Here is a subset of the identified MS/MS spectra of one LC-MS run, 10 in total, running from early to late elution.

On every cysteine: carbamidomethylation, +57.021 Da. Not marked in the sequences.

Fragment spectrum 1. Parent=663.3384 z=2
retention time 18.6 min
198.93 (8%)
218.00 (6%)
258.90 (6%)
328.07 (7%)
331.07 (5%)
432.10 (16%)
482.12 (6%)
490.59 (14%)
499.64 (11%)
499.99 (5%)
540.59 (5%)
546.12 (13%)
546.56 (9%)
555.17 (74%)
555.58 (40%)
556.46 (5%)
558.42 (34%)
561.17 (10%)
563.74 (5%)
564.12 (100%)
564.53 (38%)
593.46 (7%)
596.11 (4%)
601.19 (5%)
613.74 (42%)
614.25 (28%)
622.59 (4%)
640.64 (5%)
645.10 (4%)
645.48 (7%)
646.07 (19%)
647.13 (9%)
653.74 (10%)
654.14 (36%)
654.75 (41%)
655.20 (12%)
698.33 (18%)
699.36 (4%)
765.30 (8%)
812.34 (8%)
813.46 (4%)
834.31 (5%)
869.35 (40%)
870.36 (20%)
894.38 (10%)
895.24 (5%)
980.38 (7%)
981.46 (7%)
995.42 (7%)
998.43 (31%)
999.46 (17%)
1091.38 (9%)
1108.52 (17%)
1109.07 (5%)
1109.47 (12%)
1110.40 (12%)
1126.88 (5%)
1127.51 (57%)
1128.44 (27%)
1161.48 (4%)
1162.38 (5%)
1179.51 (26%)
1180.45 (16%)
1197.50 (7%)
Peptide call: VVEEGNHETLAK [confident]
Annotated peaks: y2 = 218.00, b3 = 328.07, y3 = 331.07, y4 = 432.10, y9 2+ = 499.64, y5 = 561.17, y10 2+ = 564.12, y11 2+ = 613.74, p-H2O 2+ = 654.75, y6 = 698.33, y6 isotope = 699.36, b7 = 765.30, y7 = 812.34, y7 isotope = 813.46, y8 = 869.35, y8 isotope = 870.36, b8 = 894.38, b8 isotope = 895.24, y9-H2O = 980.38, y9-NH3 = 981.46, b9 = 995.42, y9 = 998.43, y9 isotope = 999.46, b10-NH3 = 1091.38, b10 = 1108.52, y10-NH3 = 1110.40, y10 = 1127.51, y10 isotope = 1128.44, b11-H2O = 1161.48, b11 = 1179.51, b11 isotope = 1180.45

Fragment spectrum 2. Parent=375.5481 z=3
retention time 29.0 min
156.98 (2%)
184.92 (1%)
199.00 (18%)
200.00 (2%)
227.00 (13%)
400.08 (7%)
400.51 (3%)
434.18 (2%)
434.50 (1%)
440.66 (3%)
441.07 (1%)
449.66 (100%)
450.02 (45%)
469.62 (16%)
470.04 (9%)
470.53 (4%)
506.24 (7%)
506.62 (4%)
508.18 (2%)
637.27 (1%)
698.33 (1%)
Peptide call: LIVTEGIHDK [confident]
Annotated peaks: a2 = 199.00, b2 = 227.00, y7 2+ = 400.08, y8-H2O 2+ = 440.66, y8 2+ = 449.66, y9 2+ = 506.24, y6 = 698.33

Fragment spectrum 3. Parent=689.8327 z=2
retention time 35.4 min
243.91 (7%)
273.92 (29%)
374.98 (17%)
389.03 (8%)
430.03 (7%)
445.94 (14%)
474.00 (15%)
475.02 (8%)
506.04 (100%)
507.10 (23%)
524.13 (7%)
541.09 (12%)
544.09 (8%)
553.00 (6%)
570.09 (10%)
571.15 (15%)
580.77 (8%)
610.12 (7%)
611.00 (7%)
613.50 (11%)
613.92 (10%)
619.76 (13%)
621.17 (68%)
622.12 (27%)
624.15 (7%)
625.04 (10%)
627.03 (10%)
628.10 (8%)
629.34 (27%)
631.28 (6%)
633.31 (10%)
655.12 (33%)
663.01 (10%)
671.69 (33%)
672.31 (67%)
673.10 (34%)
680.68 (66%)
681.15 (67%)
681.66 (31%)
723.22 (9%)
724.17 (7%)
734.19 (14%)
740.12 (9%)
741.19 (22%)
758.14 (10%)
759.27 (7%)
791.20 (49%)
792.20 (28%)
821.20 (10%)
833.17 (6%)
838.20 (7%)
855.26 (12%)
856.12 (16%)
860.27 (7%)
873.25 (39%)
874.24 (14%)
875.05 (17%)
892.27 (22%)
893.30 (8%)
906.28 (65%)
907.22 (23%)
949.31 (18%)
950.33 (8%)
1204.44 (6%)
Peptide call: ISDNGTGIDPAYR [confident]
Annotated peaks: b4 = 430.03, y4 = 506.04, y4 isotope = 507.10, b6-H2O = 570.09, b6-NH3 = 571.15, y11-H2O 2+ = 580.77, y5 = 621.17, y5 isotope = 622.12, y12-H2O 2+ = 624.15, b7-H2O = 627.03, y12 2+ = 633.31, p-H2O 2+ = 681.15, y6 = 734.19, b8-H2O = 740.12, b8-NH3 = 741.19, b8 = 758.14, y7 = 791.20, y7 isotope = 792.20, b9-H2O = 855.26, b9-NH3 = 856.12, b9 = 873.25, b9 isotope = 874.24, y8 = 892.27, y8 isotope = 893.30, y9 = 949.31, y9 isotope = 950.33, b12 = 1204.44

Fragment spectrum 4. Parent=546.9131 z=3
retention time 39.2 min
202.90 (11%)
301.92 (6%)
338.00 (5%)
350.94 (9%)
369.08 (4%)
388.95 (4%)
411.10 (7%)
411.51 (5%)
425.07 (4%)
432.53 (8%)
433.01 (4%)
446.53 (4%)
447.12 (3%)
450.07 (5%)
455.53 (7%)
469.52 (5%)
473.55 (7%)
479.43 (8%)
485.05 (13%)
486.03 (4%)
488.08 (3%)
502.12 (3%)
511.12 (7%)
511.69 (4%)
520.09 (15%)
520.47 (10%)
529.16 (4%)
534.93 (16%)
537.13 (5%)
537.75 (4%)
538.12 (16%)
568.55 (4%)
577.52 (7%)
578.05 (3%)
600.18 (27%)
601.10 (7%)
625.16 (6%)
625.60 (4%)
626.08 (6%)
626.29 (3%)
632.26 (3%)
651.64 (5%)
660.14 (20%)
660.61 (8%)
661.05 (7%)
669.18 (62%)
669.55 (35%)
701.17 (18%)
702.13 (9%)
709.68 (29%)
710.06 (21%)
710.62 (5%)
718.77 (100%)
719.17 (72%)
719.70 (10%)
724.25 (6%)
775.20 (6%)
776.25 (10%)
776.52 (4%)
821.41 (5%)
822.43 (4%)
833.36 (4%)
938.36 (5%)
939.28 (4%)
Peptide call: SDVSKEEYTDFYR [confident]
Annotated peaks: b2 = 202.90, b3 = 301.92, y2 = 338.00, y5 2+ = 350.94, b4 = 388.95, y6 2+ = 432.53, y3 = 485.05, y3 isotope = 486.03, b9 2+ = 520.09, y4 = 600.18, y4 isotope = 601.10, y10-H2O 2+ = 660.14, y10 2+ = 669.18, y5 = 701.17, y5 isotope = 702.13, y11-H2O 2+ = 709.68, y11 2+ = 718.77, b7 = 775.20, y12 2+ = 776.25, b8 = 938.36

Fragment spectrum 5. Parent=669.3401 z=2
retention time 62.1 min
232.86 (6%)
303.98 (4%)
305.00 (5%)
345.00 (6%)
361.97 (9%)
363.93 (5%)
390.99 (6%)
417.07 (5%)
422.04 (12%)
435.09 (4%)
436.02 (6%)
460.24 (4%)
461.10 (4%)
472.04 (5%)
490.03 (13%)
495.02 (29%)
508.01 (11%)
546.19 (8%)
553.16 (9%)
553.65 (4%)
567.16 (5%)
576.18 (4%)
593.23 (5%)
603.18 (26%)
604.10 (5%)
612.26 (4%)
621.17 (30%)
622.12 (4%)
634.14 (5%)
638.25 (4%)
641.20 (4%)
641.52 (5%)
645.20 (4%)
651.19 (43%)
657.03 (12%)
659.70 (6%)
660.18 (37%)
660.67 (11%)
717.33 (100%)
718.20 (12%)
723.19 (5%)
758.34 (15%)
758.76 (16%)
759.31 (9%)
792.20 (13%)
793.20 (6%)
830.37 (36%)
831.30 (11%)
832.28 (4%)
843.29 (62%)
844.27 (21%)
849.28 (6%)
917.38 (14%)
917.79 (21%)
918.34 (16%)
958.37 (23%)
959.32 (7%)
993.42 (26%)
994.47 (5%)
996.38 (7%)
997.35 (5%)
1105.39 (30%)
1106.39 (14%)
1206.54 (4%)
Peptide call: ADGTYIPLAMGTK [confident]
Annotated peaks: y3 = 305.00, b4 = 345.00, y4 = 436.02, b5-H2O = 490.03, b5 = 508.01, y11 2+ = 576.18, a6 = 593.23, b6-H2O or y6-NH3 = 603.18, b6 = 621.17, b6 isotope = 622.12, p-H2O 2+ = 660.18, y7 = 717.33, y8 = 830.37, y9 = 993.42, y9 isotope = 994.47

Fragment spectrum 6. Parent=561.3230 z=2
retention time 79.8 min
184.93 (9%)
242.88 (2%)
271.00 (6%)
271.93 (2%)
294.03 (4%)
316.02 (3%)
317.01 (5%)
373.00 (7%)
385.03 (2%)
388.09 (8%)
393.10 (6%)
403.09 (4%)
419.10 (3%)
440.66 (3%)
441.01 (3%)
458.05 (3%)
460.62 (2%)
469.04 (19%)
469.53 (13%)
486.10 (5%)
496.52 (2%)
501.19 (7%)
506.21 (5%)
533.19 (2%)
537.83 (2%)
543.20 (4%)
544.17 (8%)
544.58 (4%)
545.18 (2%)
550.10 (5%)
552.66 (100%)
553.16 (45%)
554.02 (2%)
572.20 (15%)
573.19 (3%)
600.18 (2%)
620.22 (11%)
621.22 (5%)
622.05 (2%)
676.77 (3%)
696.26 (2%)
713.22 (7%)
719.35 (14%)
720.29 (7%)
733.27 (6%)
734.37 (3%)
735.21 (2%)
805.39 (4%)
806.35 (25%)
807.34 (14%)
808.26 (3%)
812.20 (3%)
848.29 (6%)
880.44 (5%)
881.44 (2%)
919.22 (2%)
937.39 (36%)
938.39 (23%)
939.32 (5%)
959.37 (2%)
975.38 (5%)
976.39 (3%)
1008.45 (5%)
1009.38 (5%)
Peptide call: IAMSFALAGLK [confident]
Annotated peaks: b2 = 184.93, b3 = 316.02, y3 = 317.01, b4-H2O = 385.03, y4 = 388.09, b4 = 403.09, y9 2+ = 469.04, y5 = 501.19, b5 = 550.10, p-H2O 2+ = 552.66, p-NH3 2+ = 553.16, y6 = 572.20, y6 isotope = 573.19, y7 = 719.35, y7 isotope = 720.29, b8 = 805.39, y8 = 806.35, y8 isotope = 807.34, y9 = 937.39, y9 isotope = 938.39, b10 = 975.38, b10 isotope = 976.39, y10 = 1008.45

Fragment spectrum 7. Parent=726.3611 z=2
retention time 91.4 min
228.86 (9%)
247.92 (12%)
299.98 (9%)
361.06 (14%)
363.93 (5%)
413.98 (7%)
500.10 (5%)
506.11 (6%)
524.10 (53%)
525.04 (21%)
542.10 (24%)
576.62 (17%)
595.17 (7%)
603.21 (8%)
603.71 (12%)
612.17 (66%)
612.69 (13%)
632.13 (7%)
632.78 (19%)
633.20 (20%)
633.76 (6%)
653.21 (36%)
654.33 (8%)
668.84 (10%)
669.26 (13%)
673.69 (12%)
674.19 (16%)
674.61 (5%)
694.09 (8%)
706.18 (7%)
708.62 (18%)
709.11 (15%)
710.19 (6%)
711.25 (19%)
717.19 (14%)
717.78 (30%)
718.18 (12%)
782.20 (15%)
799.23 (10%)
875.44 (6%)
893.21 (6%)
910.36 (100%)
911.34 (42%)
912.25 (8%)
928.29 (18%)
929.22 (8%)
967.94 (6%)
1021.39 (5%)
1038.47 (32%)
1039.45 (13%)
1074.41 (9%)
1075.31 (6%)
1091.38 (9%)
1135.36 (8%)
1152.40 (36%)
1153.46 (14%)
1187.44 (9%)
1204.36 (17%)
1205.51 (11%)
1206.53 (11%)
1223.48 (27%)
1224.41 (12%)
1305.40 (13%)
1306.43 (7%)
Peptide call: DLANQWAEYLTK [confident]
Annotated peaks: b2 = 228.86, y2 = 247.92, b3 = 299.98, y3 = 361.06, b4 = 413.98, y4-H2O = 506.11, y4 or b5-H2O = 524.10, b5 = 542.10, y9 2+ = 576.62, y10-H2O 2+ = 603.21, y10 2+ = 612.17, y5 = 653.21, y5 isotope = 654.33, y11 2+ = 669.26, y6-H2O = 706.18, b6-NH3 = 711.25, p-H2O 2+ = 717.19, b7-NH3 = 782.20, b7 = 799.23, y7-NH3 = 893.21, y7 = 910.36, y7 isotope = 911.34, b8 = 928.29, b8 isotope = 929.22, y8-NH3 = 1021.39, y8 = 1038.47, y8 isotope = 1039.45, b9-NH3 = 1074.41, b9-NH3 isotope = 1075.31, b9 = 1091.38, y9-NH3 = 1135.36, y9 = 1152.40, y9 isotope = 1153.46, b10-NH3 = 1187.44, b10 = 1204.36, b10 isotope = 1205.51, y10 = 1223.48, y10 isotope = 1224.41, b11 = 1305.40, b11 isotope = 1306.43

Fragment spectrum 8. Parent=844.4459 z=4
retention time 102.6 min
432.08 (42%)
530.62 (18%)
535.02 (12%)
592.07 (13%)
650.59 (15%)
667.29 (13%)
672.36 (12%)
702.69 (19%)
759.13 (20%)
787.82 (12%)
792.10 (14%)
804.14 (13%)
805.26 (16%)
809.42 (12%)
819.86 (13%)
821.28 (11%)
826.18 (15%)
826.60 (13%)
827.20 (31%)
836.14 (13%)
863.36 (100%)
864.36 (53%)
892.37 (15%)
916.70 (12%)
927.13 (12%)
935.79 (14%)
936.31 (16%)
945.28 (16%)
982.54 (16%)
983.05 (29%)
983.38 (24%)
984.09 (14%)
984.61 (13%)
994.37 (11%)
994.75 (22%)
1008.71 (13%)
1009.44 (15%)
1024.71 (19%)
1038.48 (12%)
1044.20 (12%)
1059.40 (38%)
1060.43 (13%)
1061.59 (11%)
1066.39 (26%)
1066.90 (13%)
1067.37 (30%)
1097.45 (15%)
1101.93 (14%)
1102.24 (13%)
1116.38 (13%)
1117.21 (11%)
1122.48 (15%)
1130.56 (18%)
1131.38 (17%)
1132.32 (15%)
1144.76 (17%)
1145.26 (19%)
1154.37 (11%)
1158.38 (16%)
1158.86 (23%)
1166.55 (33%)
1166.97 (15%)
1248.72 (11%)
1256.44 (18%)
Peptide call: TPMVWDSQVAQGGFSTVKPWLPVPVEHILR [confident]
Annotated peaks: y7 2+ = 432.08, y5 = 667.29, y7 = 863.36, y7 isotope = 864.36, y15 2+ = 892.37, y16 2+ = 936.31, b8 = 945.28, y17 2+ or b19 2+ = 1009.44, y9 = 1059.40, y9 isotope = 1060.43, b10-H2O = 1097.45, b20 2+ = 1101.93, y20 2+ = 1130.56, b21 2+ = 1158.38, y21 2+ = 1166.55, b23 2+ = 1256.44

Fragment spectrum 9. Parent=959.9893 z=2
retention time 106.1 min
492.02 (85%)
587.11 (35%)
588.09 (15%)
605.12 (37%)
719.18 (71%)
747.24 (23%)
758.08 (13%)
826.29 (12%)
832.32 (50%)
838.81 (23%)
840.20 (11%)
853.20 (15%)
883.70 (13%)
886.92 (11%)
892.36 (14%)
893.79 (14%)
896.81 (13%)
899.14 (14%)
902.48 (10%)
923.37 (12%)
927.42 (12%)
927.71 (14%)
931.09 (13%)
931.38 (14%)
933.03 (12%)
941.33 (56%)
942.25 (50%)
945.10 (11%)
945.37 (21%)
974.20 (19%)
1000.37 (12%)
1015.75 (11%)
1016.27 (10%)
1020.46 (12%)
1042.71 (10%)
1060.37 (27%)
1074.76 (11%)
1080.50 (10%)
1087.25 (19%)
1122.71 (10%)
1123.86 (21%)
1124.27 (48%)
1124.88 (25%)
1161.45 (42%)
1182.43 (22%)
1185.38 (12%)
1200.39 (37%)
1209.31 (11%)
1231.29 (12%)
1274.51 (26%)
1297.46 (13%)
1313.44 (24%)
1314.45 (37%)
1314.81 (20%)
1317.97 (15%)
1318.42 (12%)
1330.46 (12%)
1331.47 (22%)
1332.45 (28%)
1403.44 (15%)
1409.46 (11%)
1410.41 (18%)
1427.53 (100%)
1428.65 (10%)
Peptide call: LSDAEEITDLINLPGYR [confident]
Annotated peaks: y4 = 492.02, y5-H2O = 587.11, y5 = 605.12, y6 = 719.18, b7 = 758.08, y7 = 832.32, y8 = 945.37, b9 = 974.20, y9 = 1060.37, b10 = 1087.25, y10 = 1161.45, b11-H2O = 1182.43, b11 = 1200.39, y11 = 1274.51, b12-NH3 = 1297.46, b12 = 1314.45, y12 = 1403.44, b13-H2O = 1409.46, b13 = 1427.53, b13 isotope = 1428.65

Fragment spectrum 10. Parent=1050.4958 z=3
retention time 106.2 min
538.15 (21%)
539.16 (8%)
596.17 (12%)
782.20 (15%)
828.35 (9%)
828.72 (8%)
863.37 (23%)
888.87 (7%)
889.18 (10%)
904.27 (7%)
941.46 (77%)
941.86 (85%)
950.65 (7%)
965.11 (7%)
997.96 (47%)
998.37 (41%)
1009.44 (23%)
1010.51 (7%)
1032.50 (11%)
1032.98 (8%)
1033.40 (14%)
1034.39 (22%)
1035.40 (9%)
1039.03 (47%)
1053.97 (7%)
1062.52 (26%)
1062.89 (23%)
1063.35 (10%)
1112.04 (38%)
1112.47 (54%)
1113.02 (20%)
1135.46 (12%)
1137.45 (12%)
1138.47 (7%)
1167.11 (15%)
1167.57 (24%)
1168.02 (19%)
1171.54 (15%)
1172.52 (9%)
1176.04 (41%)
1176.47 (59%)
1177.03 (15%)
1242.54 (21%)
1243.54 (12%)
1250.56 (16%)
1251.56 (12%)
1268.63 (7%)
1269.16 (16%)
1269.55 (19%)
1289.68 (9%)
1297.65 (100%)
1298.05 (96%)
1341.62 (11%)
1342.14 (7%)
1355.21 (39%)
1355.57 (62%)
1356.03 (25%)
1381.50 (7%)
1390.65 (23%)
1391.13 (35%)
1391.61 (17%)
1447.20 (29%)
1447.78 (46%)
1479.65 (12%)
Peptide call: QQLADGWQVELPENWLAHGNPWEFER [confident]
Annotated peaks: b5-H2O = 538.15, b7-NH3 = 782.20, y13 2+ = 828.35, y6 = 863.37, b15-H2O 2+ = 888.87, y15 2+ = 941.86, y24 3+ = 965.11, y16 2+ = 997.96, b9-NH3 = 1009.44, b9-NH3 isotope = 1010.51, y8 = 1034.39, y8 isotope = 1035.40, y17 2+ = 1062.52, y18 2+ = 1112.47, b20-NH3 2+ or b20-H2O 2+ = 1135.46, b10-H2O = 1137.45, y19-H2O 2+ = 1167.11, y9 = 1171.54, y9 isotope = 1172.52, y19 2+ = 1176.47, y10 = 1242.54, y10 isotope = 1243.54, b11-H2O = 1250.56, b11 = 1268.63, y20 2+ = 1269.55, y21 2+ = 1297.65, b23-NH3 2+ or b23-H2O 2+ = 1341.62, y22 2+ = 1355.21, y11 = 1355.57, y23-H2O 2+ = 1381.50, y23 2+ = 1391.13, y24 2+ = 1447.20, b25-NH3 2+ or b25-H2O 2+ = 1479.65

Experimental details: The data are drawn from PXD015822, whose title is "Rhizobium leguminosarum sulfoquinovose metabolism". The sample comes from Rhizobium cf. leguminosarum. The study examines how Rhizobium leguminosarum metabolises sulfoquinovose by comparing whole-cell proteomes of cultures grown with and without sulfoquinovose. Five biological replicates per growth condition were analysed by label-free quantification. Whole-cell lysates in SDS buffer, acetone precipitation, urea/thiourea resuspension, TCEP reduction, chloroacetamide alkylation, overnight trypsin digestion, C18 StageTip cleanup; label-free DDA on LTQ Orbitrap Elite. Recorded for this sample: material: whole cell lysate; treatment: sulfoquinovose. Protease used: trypsin. Mass spectrometer LTQ Orbitrap Elite, fragmentation CID. Fragment masses are of low resolution, good to about 0.5 m/z.